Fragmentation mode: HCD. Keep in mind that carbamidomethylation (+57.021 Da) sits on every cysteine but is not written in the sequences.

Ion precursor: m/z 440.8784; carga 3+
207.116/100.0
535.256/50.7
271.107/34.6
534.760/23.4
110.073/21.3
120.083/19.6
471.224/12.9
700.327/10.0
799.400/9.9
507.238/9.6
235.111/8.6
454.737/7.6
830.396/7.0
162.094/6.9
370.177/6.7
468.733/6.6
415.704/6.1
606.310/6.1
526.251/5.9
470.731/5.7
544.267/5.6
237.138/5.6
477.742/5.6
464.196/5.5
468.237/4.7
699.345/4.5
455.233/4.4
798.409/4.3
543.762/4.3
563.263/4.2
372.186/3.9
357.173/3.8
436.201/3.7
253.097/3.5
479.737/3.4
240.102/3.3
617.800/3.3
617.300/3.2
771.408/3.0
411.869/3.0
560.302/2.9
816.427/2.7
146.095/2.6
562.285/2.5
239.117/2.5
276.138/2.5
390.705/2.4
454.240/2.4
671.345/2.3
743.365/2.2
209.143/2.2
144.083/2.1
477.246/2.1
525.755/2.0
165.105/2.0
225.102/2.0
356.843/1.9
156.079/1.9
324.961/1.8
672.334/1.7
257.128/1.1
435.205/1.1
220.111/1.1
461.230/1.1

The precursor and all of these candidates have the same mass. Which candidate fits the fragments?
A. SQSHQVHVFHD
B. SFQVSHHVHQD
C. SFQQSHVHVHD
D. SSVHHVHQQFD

C

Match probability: 99%
Annotation:
- 110.073: immonium H
- 120.083: immonium F
- 207.116: a2
- 209.143: internal-HV-CO
- 225.102: internal-SH
- 235.111: b2
- 237.138: internal-HV
- 253.097: y2-H2O
- 257.128: internal-QQ
- 271.107: y2
- 276.138: internal-FQ
- 370.177: y3
- 372.186: y6^2
- 411.869: y10^3
- 415.704: y7^2
- 435.205: parent-NH3^3
- 461.230: internal-SHVH
- 470.731: y8-H2O^2
- 471.224: y8-NH3^2
- 479.737: y8^2
- 507.238: y4
- 525.755: b9^2
- 534.760: y9-H2O^2
- 535.256: y9-NH3^2
- 543.762: y9^2
- 544.267: y9^2 isotope
- 606.310: y5
- 617.300: y10^2
- 617.800: y10^2 isotope
- 743.365: y6
- 830.396: y7